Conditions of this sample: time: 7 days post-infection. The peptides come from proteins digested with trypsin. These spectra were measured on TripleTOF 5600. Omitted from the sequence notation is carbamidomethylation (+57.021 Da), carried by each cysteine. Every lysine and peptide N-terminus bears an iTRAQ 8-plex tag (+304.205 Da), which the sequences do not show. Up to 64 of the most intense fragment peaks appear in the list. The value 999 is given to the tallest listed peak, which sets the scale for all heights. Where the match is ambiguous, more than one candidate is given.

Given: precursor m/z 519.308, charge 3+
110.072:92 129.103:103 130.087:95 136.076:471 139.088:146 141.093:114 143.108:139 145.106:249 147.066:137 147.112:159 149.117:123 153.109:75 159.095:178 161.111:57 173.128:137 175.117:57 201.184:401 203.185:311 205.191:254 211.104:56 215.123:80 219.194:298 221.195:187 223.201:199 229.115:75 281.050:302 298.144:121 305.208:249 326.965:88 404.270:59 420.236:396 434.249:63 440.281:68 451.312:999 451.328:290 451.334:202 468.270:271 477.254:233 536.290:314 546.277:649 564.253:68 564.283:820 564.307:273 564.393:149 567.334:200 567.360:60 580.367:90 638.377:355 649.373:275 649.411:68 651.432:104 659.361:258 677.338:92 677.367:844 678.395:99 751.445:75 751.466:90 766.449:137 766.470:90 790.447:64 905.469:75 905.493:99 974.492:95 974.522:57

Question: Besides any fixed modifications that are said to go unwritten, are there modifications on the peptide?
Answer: Nope.

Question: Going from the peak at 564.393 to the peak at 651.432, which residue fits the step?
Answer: Observed difference: 87.039. Matching residue: serine (S). Residue mass: 87.032.

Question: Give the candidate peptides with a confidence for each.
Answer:
  DGSLIDSIK (confidence 99%)

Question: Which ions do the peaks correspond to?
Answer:
* 451.312 = y1
* 564.393 = y2
* 651.432 = y3
* 766.470 = y4
* 440.281 = y5^2
* 420.236 = b1
* 477.254 = b2
* 564.283 = b3
* 677.367 = b4
* 790.447 = b5
* 905.493 = b6
* 546.277 = b3-H2O
* 659.361 = b4-H2O
* 974.492 = b7-H2O
* 536.290 = a3
* 649.373 = a4
* 305.208 = intact tag

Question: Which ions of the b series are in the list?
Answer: b1, b2, b3, b4, b5 and b6.

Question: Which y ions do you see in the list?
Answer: y1, y2, y3, y4 and y5.